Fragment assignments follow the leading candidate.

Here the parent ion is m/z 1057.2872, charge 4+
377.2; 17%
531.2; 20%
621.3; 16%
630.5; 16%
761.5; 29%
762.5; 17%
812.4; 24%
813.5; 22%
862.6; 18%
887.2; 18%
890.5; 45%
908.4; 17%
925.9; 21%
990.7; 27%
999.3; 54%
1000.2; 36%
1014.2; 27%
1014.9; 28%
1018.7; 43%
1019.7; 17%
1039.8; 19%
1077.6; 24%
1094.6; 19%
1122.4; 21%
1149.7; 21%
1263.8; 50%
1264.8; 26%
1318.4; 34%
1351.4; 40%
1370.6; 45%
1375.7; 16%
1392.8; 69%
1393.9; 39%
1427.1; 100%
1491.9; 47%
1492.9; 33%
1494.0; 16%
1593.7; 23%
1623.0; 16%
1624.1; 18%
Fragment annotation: 531.2 (y11^2); 862.6 (y8 or b7); 990.7 (y10); 1039.8 (y20^2); 1077.6 (b9); 1122.4 (y31^3 or b30^3); 1318.4 (b36^3); 1370.6 (b23^2); 1427.1 (b24^2)
First choice: RMNIFEASQPNFLEQLDLSKYTLLPNTAGASTAEEAVR at M+1
Confidence: 0.55
Close rivals: RMNIFEASQPNFLEQ(deam)LDLSKYTLLPNTAGASTAEEAVR, probability 0.10; RMNIFEASQPN(deam)FLEQLDLSKYTLLPNTAGASTAEEAVR, probability 0.10

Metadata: Biological source: Bacillus subtilis subsp. subtilis str. 168. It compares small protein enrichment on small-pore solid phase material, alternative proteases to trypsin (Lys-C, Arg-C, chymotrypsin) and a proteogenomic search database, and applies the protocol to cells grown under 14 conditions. Conditions of this sample: strain: 168 trp+; material: cells (intracellular proteins); extract: Arg-C digest; method: LTQ Orbitrap Elite, CID. The peptides come from proteins digested with trypsin. The method of fragmentation was CID. Fragment m/z values are accurate only to about 0.5.